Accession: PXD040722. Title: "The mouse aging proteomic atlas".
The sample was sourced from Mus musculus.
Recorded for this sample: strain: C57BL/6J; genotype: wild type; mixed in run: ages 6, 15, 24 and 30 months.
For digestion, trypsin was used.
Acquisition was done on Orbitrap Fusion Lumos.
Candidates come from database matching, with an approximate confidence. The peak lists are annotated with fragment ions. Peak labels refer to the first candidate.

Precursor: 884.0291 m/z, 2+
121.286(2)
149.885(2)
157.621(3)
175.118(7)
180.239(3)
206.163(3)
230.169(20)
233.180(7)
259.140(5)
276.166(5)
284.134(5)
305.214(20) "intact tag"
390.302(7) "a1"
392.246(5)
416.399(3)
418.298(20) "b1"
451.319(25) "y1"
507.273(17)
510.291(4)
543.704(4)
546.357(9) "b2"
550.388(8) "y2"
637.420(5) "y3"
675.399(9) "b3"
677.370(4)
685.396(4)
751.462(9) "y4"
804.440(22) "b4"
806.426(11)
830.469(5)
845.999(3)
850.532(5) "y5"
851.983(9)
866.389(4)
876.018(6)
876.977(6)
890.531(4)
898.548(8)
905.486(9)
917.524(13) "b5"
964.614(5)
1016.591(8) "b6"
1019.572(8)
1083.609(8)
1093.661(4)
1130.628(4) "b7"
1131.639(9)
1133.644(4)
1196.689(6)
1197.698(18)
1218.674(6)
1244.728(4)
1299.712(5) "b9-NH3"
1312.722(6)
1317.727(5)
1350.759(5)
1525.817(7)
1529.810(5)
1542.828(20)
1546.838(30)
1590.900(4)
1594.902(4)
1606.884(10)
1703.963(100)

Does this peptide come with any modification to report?
Reportable modification: yes; a TMTpro tag on the N-terminus and a TMTpro tag on K10.

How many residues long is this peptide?
A total of 10 residues.

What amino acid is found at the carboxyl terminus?
The residue is lysine (K).

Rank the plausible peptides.
(+304.21)-LQEEIVNSVK(+304.21)
Confidence in the match: 0.99

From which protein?
Iron-sulfur clusters transporter ABCB7, mitochondrial (Abcb7, Q61102), residues 736 to 745.

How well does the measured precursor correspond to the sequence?
The error is +0.1 ppm, given a calculated m/z of 884.0290.

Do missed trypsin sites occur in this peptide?
Missed sites: 0.